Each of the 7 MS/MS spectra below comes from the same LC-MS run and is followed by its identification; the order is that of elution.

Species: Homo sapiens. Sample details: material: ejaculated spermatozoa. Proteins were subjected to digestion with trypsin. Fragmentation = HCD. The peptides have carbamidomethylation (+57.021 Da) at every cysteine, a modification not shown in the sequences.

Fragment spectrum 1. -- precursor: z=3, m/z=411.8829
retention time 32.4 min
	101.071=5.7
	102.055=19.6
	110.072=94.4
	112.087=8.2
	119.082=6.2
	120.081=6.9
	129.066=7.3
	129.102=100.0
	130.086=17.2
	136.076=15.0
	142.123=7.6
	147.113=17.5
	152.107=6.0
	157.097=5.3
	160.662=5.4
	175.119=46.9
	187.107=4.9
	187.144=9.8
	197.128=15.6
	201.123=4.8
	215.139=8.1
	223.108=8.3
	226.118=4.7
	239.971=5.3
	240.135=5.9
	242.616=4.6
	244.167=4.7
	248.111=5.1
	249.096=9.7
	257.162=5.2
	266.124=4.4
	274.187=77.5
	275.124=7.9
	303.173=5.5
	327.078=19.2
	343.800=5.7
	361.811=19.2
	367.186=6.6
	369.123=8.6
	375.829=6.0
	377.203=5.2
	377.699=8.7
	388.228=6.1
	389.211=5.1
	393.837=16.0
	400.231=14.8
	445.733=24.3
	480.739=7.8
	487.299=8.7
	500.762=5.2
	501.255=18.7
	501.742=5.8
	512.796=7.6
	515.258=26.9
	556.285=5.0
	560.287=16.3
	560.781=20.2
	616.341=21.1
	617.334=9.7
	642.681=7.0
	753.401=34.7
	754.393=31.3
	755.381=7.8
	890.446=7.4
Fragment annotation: 175.119 -> y1, 274.187 -> y2, 388.228 -> y3, 487.299 -> y4, 616.341 -> y5, 753.401 -> y6, 377.203 -> y6^2, 445.733 -> y7^2, 560.781 -> y9^2, 215.139 -> b2, 257.162 -> y2-NH3, 501.742 -> y8-NH3^2, 197.128 -> b2-H2O, 187.144 -> a2, 275.124 -> int. HH, 102.055 -> imm E, 110.072 -> imm H, 112.087 -> imm R-NH3
Proposed peptide: LTQ[Deamidated]HHEVNVR
Confidence: 99%
Modifications: deamidation on Q3
Explained intensity: 44%
Backbone bonds with an ion: 9 of 9
Measured neutral mass: 1232.627 Da

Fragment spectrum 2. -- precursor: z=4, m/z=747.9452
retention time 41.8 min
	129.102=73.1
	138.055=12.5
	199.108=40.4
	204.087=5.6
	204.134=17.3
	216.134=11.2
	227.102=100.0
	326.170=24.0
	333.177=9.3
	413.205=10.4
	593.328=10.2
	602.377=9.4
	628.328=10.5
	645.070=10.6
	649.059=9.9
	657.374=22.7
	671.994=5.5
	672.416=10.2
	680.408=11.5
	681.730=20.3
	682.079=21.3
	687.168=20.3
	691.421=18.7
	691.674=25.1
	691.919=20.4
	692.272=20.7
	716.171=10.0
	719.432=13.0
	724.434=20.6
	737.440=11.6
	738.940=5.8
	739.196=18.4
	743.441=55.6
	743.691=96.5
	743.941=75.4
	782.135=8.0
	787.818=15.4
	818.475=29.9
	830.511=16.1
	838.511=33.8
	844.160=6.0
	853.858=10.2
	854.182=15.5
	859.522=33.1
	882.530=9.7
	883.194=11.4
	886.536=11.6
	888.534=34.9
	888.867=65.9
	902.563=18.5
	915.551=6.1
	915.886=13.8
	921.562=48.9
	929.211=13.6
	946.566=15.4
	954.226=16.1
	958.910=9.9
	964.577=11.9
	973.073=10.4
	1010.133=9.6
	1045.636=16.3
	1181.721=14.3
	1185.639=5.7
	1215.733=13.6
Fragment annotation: 204.134 -> y2, 333.177 -> y3, 818.475 -> y7, 946.566 -> y8, 1045.636 -> y9, 1215.733 -> y11, 672.416 -> y12^2, 838.511 -> y15^2, 902.563 -> y16^2, 1010.133 -> y18^2, 787.818 -> y22^3, 830.511 -> y23^3, 859.522 -> y24^3, 888.534 -> y25^3, 921.562 -> y26^3, 691.421 -> y26^4, 964.577 -> y27^3, 227.102 -> b2, 326.170 -> b3, 413.205 -> b4, 628.328 -> b6, 1185.639 -> b12, 593.328 -> b12^2, 657.374 -> b13^2, 681.730 -> b20^3, 724.434 -> b21^3, 929.211 -> b26^3, 129.102 -> y1-H2O, 199.108 -> a2, 743.441 -> parent-H2O^4, 743.691 -> parent-NH3^4, 216.134 -> int. SK, 691.674 -> y26^4 M+1, 691.919 -> y26^4 M+2, 743.941 -> parent-NH3^4 M+1, 888.867 -> y25^3 M+1
Proposed peptide: PEVSSKGATISKKGFKKAVVKTQKKEGK
Confidence: 99%
Modifications: none
Explained intensity: 76%
Backbone bonds with an ion: 16 of 27
Measured neutral mass: 2987.752 Da

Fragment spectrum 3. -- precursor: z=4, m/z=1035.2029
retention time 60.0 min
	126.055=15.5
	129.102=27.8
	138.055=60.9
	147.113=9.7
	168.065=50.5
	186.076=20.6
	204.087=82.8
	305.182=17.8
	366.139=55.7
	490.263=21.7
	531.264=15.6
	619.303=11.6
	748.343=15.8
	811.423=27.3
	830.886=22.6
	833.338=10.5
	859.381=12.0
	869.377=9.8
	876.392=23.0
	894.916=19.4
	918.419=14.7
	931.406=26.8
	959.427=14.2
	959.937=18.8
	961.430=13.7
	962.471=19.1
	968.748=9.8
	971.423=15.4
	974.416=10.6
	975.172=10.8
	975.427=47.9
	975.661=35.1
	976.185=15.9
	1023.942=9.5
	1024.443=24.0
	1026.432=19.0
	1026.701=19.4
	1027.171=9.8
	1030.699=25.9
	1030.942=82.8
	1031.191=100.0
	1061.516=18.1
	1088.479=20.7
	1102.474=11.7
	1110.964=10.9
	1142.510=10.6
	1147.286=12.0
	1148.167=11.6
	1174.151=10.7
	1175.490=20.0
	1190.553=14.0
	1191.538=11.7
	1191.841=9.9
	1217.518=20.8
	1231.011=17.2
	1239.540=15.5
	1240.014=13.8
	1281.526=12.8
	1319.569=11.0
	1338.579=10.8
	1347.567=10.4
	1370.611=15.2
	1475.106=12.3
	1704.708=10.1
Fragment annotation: 147.113 -> y1, 305.182 -> y3, 490.263 -> y5, 619.303 -> y6, 748.343 -> y7, 876.392 -> y8, 1061.516 -> y10, 531.264 -> y10^2, 1190.553 -> y11, 1110.964 -> y19^2, 1175.490 -> y20^2, 1239.540 -> y21^2, 869.377 -> y22^3, 1102.474 -> y28^3, 1148.167 -> y29^3, 975.172 -> y33^4, 833.338 -> b7, 961.430 -> b8, 1347.567 -> b11, 830.886 -> b14^2, 894.916 -> b15^2, 959.427 -> b16^2, 1023.942 -> b17^2, 1281.526 -> b21^2, 1026.432 -> b25^3, 129.102 -> y1-H2O, 859.381 -> y8-NH3, 1231.011 -> y21-NH3^2, 1030.699 -> parent-H2O^4, 1030.942 -> parent-NH3^4, 959.937 -> b16^2 M+1, 975.427 -> y33^4 M+1, 1031.191 -> parent-NH3^4 M+1
Proposed peptide: [Gln->pyro-Glu]-QEPTQEHKQEEGQKQEEQEEEQEEEGKQEEGQGTK
Confidence: 99%
Modifications: cyclisation to pyroglutamate on the N-terminus
Explained intensity: 51%
Backbone bonds with an ion: 19 of 34
Measured neutral mass: 4136.782 Da

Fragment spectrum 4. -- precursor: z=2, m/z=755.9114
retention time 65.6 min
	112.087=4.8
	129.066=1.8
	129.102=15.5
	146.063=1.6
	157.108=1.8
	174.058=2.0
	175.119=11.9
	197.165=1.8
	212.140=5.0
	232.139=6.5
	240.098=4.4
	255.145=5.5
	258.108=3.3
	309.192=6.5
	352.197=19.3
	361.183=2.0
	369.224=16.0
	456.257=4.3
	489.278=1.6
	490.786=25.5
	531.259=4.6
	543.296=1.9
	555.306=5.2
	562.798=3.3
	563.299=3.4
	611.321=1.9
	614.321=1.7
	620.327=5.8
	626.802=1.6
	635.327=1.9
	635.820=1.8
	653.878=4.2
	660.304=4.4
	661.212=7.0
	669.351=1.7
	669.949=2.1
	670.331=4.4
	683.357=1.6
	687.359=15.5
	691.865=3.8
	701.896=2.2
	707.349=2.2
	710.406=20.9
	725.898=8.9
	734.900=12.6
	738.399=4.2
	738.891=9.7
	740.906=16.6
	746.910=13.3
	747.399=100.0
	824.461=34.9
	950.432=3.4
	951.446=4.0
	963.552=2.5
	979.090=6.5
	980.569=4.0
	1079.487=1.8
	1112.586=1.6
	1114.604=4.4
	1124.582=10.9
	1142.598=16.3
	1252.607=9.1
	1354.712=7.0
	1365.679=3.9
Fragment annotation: 175.119 -> y1, 369.224 -> y3, 456.257 -> y4, 614.321 -> y6, 824.461 -> y8, 980.569 -> y9, 490.786 -> y9^2, 555.306 -> y10^2, 635.327 -> y11^2, 691.865 -> y12^2, 531.259 -> b4, 687.359 -> b5, 1142.598 -> b10, 620.327 -> b11^2, 157.108 -> y1-H2O, 255.145 -> y2-NH3, 352.197 -> y3-NH3, 1252.607 -> y11-NH3, 626.802 -> y11-NH3^2, 683.357 -> y12-NH3^2, 669.351 -> b5-H2O, 670.331 -> b5-NH3, 1124.582 -> b10-H2O, 562.798 -> b10-H2O^2, 611.321 -> b11-H2O^2, 1114.604 -> a10, 746.910 -> parent-H2O^2, 747.399 -> parent-NH3^2, 112.087 -> imm R-NH3, 563.299 -> b10-H2O^2 M+1
Proposed peptide: KLCERPLASSPPR
Confidence: 99%
Modifications: only the fixed ones
Explained intensity: 65%
Backbone bonds with an ion: 10 of 12
Measured neutral mass: 1509.808 Da

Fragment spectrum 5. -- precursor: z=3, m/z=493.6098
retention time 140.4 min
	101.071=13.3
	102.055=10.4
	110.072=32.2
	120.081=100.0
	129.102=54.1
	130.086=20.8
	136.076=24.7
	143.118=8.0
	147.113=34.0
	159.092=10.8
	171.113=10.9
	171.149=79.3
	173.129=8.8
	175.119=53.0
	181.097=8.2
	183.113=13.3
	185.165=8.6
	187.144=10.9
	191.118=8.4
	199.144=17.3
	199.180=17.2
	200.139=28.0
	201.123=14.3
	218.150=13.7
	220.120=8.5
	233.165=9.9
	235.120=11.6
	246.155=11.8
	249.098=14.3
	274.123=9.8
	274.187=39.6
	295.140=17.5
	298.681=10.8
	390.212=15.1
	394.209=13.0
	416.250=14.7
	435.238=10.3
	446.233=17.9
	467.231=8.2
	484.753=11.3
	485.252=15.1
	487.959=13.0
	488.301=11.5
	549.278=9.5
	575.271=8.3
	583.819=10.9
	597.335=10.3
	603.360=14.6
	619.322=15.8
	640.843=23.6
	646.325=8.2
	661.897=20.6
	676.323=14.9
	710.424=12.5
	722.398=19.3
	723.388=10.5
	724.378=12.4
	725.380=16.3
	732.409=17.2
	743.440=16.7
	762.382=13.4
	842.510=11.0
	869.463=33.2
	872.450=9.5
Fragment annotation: 147.113 -> y1, 218.150 -> y2, 619.322 -> y5, 732.409 -> y6, 869.463 -> y7, 435.238 -> y7^2, 583.819 -> y10^2, 640.843 -> y12^2, 199.144 -> b2, 129.102 -> y1-H2O, 130.086 -> y1-NH3, 200.139 -> y2-H2O, 201.123 -> y2-NH3, 171.149 -> a2, 101.071 -> imm Q, 110.072 -> imm H
Proposed peptide: VVGGPTVHICLQAK
Confidence: 99%
Modifications: only the fixed ones
Explained intensity: 36%
Backbone bonds with an ion: 7 of 13
Measured neutral mass: 1477.808 Da

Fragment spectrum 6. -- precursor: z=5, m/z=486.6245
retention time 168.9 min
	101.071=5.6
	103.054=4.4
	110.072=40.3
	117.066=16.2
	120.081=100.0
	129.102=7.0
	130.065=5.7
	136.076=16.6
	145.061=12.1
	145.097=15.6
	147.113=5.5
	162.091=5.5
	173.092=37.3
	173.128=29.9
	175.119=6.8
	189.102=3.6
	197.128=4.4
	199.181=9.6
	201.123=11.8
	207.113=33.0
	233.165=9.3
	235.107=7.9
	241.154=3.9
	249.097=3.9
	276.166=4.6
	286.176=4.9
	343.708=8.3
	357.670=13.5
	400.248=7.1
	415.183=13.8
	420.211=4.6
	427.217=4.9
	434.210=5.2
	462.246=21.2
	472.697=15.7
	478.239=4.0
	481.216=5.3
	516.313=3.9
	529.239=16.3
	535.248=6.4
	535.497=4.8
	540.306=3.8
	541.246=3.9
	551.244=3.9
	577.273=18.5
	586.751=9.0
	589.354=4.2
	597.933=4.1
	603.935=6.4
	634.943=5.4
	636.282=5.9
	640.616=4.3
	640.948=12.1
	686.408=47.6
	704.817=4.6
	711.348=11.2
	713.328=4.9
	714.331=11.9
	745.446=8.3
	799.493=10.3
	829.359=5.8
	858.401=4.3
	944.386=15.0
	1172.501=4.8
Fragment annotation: 175.119 -> y1, 276.166 -> y2, 462.246 -> y3, 577.273 -> y4, 714.331 -> y5, 357.670 -> y5^2, 829.359 -> y6, 415.183 -> y6^2, 944.386 -> y7, 472.697 -> y7^2, 529.239 -> y8^2, 1172.501 -> y9, 586.751 -> y9^2, 636.282 -> y10^2, 704.817 -> y11^2, 603.935 -> y14^3, 713.328 -> y17^3, 145.061 -> b2, 117.066 -> a2, 173.128 -> int. SI-CO, 201.123 -> int. SI, 207.113 -> int. SF-CO, 235.107 -> int. SF, 101.071 -> imm Q, 110.072 -> imm H, 120.081 -> imm F, 136.076 -> imm Y
Proposed peptide: GSFSIQHTYHVDIN[Deamidated]DHDWTR
Confidence: 99%
Modifications: deamidation on N14
Explained intensity: 60%
Backbone bonds with an ion: 14 of 19
Measured neutral mass: 2428.086 Da

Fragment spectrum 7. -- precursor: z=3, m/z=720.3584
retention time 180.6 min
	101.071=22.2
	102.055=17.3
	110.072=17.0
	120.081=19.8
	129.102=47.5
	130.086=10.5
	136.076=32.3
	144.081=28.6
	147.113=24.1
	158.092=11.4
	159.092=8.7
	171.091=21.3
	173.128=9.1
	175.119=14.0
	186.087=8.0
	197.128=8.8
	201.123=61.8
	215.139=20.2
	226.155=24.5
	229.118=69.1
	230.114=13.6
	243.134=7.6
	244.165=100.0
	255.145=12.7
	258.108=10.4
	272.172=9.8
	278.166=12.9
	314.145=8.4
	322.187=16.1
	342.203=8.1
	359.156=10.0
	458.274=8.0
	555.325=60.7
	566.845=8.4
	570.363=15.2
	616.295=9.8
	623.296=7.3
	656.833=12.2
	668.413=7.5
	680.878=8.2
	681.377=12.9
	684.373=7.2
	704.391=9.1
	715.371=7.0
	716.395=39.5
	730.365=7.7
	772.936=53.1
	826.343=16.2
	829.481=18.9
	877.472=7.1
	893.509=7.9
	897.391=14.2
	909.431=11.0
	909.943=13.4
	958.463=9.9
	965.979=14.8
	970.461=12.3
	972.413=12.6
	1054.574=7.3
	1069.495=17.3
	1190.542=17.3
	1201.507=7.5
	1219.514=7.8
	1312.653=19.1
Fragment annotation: 147.113 -> y1, 244.165 -> y2, 616.295 -> y5, 958.463 -> y8, 1312.653 -> y11, 656.833 -> y11^2, 730.365 -> y12^2, 909.431 -> y15^2, 965.979 -> y16^2, 229.118 -> b2, 342.203 -> b3, 129.102 -> y1-H2O, 130.086 -> y1-NH3, 226.155 -> y2-H2O, 1069.495 -> y9-H2O, 201.123 -> a2, 359.156 -> int. TQE, 101.071 -> imm Q, 102.055 -> imm E, 120.081 -> imm F, 159.092 -> imm W
Proposed peptide: VELTQEFPKEGWVEQDPK
Confidence: 99%
Modifications: none
Explained intensity: 45%
Backbone bonds with an ion: 8 of 17
Measured neutral mass: 2158.053 Da